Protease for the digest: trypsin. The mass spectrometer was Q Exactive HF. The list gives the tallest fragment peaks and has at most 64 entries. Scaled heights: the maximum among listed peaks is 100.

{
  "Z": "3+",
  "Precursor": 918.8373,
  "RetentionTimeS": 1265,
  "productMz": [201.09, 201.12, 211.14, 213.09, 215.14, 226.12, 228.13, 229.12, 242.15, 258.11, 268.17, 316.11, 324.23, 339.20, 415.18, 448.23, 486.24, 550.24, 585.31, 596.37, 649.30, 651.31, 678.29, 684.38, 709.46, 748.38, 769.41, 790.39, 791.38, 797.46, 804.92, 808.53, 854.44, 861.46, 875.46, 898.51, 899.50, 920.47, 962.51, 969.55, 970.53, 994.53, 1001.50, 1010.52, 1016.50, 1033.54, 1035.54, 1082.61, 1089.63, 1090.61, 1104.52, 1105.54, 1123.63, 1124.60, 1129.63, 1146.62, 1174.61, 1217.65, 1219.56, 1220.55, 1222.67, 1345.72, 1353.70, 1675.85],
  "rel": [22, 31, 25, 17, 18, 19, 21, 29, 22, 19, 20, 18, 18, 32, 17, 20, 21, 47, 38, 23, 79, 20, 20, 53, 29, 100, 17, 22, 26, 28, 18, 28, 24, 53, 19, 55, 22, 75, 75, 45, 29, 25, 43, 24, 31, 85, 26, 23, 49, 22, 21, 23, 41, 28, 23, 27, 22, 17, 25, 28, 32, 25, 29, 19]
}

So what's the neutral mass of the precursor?
2753.490 Da = 3 × (m/z − 1.00728).

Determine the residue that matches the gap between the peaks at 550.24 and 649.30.
The gap is 99.06, which matches valine (V), residue mass 99.07.

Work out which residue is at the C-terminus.
R (arginine).

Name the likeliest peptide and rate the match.
SGKPLLIVAEDVEGEALATLVVNNM(ox)R - 99%

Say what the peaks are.
y4+ at 550.24 | y5+ at 649.30 | y6+ at 748.38 | y7+ at 861.46 | y8+ at 962.51 | y9+ at 1033.54 | y10+ at 1146.62 | b5++ at 242.15 | b6+ at 596.37 | b7+ at 709.46 | b8+ at 808.53 | b11+ at 1123.63 | b15++ at 769.41 | b16++ at 804.92 | y4-CH4SO+ at 486.24 | y5-CH4SO+ at 585.31 | y6-CH4SO+ at 684.38 | y7-CH4SO+ at 797.46 | y8-CH4SO+ at 898.51 | y9-CH4SO+ at 969.55 | internal GEA at 258.11 | internal AED at 316.11 | internal PLL at 324.23 | internal VAED at 415.18

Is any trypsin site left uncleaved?
No.

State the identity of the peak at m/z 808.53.
m/z 808.53 = b8+; the first 8 residues (SGKPLLIV), charge 1+.

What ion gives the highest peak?
The peak at m/z 748.38 is the ion y6+, which here means the last 6 residues (VVNNMR), charge 1+.